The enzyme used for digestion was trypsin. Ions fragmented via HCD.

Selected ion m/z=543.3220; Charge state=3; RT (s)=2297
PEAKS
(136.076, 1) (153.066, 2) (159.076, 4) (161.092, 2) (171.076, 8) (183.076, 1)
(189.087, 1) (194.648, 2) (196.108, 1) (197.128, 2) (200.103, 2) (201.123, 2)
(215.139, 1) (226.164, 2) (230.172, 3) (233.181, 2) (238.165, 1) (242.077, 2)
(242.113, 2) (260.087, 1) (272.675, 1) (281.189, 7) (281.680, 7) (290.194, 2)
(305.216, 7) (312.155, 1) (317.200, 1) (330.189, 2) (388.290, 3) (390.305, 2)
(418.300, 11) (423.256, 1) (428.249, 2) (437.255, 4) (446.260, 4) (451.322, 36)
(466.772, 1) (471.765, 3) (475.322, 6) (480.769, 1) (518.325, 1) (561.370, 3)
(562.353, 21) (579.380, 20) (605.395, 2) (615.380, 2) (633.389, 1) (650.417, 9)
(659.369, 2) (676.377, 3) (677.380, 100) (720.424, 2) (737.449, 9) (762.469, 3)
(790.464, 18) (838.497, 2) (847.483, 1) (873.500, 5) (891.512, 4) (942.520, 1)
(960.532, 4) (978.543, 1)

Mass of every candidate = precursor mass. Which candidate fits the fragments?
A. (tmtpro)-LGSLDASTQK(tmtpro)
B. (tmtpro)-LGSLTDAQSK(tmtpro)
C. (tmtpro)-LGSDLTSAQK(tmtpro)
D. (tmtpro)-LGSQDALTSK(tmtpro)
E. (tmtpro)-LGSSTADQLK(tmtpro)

Option C. Matched fragment ions of the b and y series: 9 for A, 7 for B, 14 for C, 5 for D and 5 for E.

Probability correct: 0.99
Explained peaks:
159.076 internal SA
161.092 internal TS-CO
171.076 internal TS-H2O
189.087 internal TS
197.128 internal LT-H2O
200.103 internal AQ
215.139 internal LT
226.164 y1 2+
242.077 internal GSD-H2O
260.087 internal GSD
281.680 y2-NH3 2+
290.194 y2 2+
305.216 intact tag
317.200 y3-NH3 2+
390.305 a1
418.300 b1
451.322 y1
475.322 b2
561.370 y2-H2O
562.353 b3
579.380 y2
633.389 y3-NH3
650.417 y3
659.369 b4-H2O
677.380 b4
720.424 y4-NH3
737.449 y4
762.469 a5
790.464 b5
838.497 y5
873.500 b6-H2O
891.512 b6
960.532 b7-H2O
978.543 b7